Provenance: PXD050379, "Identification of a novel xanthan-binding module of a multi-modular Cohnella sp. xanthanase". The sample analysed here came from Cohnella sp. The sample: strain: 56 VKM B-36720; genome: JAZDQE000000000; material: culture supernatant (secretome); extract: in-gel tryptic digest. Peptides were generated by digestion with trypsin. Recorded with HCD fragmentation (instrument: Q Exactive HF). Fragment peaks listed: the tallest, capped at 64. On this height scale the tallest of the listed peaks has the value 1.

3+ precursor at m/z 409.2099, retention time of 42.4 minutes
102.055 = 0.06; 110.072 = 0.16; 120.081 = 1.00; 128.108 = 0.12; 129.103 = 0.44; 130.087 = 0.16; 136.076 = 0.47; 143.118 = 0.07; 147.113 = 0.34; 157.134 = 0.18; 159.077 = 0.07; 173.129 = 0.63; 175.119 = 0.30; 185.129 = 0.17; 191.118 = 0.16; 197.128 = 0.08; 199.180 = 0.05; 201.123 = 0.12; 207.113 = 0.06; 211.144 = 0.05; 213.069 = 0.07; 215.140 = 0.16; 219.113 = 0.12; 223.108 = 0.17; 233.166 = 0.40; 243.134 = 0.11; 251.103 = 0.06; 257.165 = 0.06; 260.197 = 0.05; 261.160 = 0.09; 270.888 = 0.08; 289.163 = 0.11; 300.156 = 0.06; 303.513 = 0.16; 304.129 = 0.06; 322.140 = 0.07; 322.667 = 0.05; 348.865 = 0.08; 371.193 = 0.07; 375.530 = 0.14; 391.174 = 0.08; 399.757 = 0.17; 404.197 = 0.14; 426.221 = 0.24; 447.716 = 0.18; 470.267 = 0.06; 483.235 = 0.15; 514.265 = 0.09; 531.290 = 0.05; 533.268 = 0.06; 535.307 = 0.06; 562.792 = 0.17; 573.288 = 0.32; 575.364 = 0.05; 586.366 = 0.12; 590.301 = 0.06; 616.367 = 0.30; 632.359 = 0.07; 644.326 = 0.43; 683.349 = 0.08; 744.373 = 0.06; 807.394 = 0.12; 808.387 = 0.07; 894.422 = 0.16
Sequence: LFASYAFHNR
Probability correct: 99%
Calculated mass: 1224.6040 Da | Error: +3.2 ppm | Cleavages seen: 8 of 9 | From protein: histidine kinase (KB449_13780, A0ABT6TGS6) | Position in protein: 1049-1058
Fragment matches: 175.119 is y1; 289.163 is y2; 426.221 is y3; 573.288 is y4; 644.326 is y5; 322.667 is y5++; 807.394 is y6; 404.197 is y6++; 894.422 is y7; 447.716 is y7++; 483.235 is y8++; 261.160 is b2; 233.166 is a2; 159.077 is internal AS; 191.118 is internal FA-CO; 219.113 is internal FA; 223.108 is internal SY-CO; 251.103 is internal SY; 304.129 is internal ASY-H2O; 322.140 is internal ASY; 110.072 is imm(H); 120.081 is imm(F); 136.076 is imm(Y)